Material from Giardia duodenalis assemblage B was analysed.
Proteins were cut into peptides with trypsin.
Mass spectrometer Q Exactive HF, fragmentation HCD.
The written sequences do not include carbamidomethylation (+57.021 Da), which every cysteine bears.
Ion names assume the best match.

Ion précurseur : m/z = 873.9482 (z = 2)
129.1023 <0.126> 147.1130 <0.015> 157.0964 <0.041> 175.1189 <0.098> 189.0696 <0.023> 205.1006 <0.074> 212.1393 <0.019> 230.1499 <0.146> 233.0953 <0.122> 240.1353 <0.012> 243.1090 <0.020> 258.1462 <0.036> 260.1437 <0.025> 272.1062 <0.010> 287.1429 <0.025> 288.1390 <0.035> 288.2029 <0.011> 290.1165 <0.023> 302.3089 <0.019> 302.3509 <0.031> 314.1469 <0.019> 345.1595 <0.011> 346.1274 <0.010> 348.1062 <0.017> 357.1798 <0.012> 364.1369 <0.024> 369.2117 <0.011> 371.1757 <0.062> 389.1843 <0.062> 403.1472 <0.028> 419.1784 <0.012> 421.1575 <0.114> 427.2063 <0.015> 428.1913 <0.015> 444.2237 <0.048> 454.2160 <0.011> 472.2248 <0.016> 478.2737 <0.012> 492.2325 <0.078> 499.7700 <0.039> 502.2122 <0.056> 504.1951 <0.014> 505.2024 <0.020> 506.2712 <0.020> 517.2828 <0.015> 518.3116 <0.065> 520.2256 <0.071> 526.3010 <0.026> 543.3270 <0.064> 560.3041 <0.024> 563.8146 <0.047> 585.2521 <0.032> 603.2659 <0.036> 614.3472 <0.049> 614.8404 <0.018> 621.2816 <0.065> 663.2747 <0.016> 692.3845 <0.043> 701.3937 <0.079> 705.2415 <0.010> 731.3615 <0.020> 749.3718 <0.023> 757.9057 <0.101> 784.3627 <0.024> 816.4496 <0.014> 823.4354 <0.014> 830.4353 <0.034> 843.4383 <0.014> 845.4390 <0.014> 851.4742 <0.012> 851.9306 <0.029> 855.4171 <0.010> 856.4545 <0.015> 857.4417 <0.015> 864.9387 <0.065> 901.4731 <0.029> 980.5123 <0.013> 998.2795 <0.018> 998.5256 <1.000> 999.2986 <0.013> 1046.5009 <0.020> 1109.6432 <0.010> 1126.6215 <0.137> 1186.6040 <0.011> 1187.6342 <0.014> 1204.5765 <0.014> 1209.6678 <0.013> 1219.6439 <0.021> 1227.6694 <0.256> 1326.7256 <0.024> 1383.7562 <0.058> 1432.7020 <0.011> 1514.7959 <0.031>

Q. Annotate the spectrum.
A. 175.1189 is y1 +R, 288.2029 is y2 +I, 543.3270 is y5 +PGT, 701.3937 is y7 +SA, 830.4353 is y8 +E, 901.4731 is y9 +A, 998.5256 is y10 +P, 499.7700 is y10^2, 1126.6215 is y11 +K, 563.8146 is y11^2, 1227.6694 is y12 +T, 1326.7256 is y13 +V, 1383.7562 is y14 +G, 692.3845 is y14^2, 1514.7959 is y15 +M, 757.9057 is y15^2, 233.0953 is b2 +TM, 364.1369 is b3 +M, 421.1575 is b4 +G, 520.2256 is b5 +V, 621.2816 is b6 +T, 749.3718 is b7 +K, 1046.5009 is b10 +PAE, 1204.5765 is b12 +SA, 526.3010 is y5-17, 980.5123 is y10-18, 1209.6678 is y12-18, 346.1274 is b3-18, 403.1472 is b4-18, 502.2122 is b5-18, 603.2659 is b6-18, 731.3615 is b7-18, 205.1006 is a2, 492.2325 is a5, 864.9387 is precursor-18^2, 129.1023 is internal GV-28, 157.0964 is internal GV, 189.0696 is internal MG, 212.1393 is internal TK-18, 230.1499 is internal TK, 240.1353 is internal GVT-18, 258.1462 is internal GVT, 288.1390 is internal MGV, 369.2117 is internal PGTI, 389.1843 is internal MGVT, 419.1784 is internal MMGV

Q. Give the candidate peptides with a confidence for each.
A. {"TMMGVTKPAESAPGTIR": "almost certain"}

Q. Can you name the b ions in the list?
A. b2, b3, b4, b5, b6, b7, b10 and b12.

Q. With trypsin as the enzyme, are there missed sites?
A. None present.